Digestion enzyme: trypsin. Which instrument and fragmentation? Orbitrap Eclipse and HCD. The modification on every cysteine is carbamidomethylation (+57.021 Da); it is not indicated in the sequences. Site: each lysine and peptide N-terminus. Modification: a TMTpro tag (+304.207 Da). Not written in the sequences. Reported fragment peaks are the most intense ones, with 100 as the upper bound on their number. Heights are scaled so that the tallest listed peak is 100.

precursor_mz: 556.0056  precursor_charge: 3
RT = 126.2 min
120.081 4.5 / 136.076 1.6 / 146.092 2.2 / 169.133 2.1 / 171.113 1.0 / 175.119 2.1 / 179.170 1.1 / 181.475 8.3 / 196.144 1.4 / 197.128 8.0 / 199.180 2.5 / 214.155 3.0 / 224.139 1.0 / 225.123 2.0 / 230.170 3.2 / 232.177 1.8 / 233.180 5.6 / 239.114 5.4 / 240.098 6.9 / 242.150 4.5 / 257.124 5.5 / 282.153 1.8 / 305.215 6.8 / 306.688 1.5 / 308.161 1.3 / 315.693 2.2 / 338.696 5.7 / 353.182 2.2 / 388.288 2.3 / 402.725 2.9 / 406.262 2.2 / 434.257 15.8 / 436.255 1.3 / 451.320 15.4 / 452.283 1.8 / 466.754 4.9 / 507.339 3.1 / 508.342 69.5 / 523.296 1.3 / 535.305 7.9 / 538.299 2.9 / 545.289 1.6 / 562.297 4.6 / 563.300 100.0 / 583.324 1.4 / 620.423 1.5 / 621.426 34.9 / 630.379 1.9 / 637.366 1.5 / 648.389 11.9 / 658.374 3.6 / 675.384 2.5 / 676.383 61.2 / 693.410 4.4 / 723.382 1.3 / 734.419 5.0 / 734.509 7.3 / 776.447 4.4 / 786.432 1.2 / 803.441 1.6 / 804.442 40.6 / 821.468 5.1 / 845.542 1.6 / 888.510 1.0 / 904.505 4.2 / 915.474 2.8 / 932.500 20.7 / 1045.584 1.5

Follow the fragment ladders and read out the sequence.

A precursor at m/z 556.0056 with charge 3+ means a neutral mass of 1664.995 Da.

Reading from the C-terminal end, the y series starts at water plus a proton (19.018):
y1 451.320: +432.302 = K(+304.21)
y2 508.342: +57.022 = G
y3 621.426: +113.084 = L/I
y4 734.509: +113.083 = L/I
From the last y ion to the whole peptide (MH+): 931.49 = an unassigned stretch

The b series goes from the N-terminus, and its starting value is a proton (1.007):
b1 434.257: +433.250 = E with the terminal +304.21
b2 563.300: +129.043 = E
b3 676.383: +113.083 = L/I
b4 804.442: +128.059 = Q
b5 932.500: +128.058 = Q
b6 1045.584: +113.084 = L/I
End of the b ladder to MH+ - H2O: 602.41 = an unassigned stretch

For the matched peptide, EEIQQLLGK, the calculated mass is 1664.996 Da. Caveat: nothing in these steps tells L from I.

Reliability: firm
Identified fragments: y1 at 451.320, y2 at 508.342, y3 at 621.426, y4 at 734.509, b1 at 434.257, b2 at 563.300, b3 at 676.383, b4 at 804.442, b5 at 932.500, b6 at 1045.584, y5-NH3 at 845.542, b2-H2O at 545.289, b3-H2O at 658.374, b4-H2O at 786.432, b5-NH3 at 915.474, a1 at 406.262, a2 at 535.305, a3 at 648.389, a4 at 776.447, a5 at 904.505, int(LG) at 171.113, int(IQ-CO) at 214.155, int(IQ) at 242.150, int(QQ) at 257.124, cleaved tag at 305.215